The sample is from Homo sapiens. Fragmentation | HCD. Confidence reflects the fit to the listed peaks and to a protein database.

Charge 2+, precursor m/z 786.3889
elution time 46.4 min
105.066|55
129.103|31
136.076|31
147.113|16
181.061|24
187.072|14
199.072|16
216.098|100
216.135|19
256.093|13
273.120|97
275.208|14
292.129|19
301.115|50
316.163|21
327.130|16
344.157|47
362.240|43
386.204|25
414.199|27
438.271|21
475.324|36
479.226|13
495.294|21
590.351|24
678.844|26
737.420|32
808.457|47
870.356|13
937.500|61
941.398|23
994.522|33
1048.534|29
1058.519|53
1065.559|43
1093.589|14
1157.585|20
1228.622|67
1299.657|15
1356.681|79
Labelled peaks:
| m/z | ion |
|---|---|
| 147.11 | y1 +K |
| 275.21 | y2 +K |
| 362.24 | y3 +S |
| 475.32 | y4 +I |
| 590.35 | y5 +D |
| 737.42 | y6 +F |
| 808.46 | y7 +A |
| 937.50 | y8 +E |
| 1065.56 | y9 +Q |
| 1228.62 | y10 +Y |
| 1299.66 | y11 +A |
| 1356.68 | y12 +G |
| 678.84 | y12^2+ |
| 216.10 | b2 +SQ |
| 273.12 | b3 +G |
| 344.16 | b4 +A |
| 129.10 | y1-H2O |
| 1048.53 | y9-NH3 |
| 199.07 | b2-NH3 |
| 256.09 | b3-NH3 |
| 327.13 | b4-NH3 |
| 316.16 | a4 |
| 216.14 | int. SK |
| 292.13 | int. YQ |
| 136.08 | imm. Y |
Best match: SQGAYQEAFDISKK 0.99
Error: +0.3 ppm | Backbone bonds with an ion: 12 of 13 | Protein: 14-3-3 protein theta (YWHAQ, P27348) | Protein's organism: Homo sapiens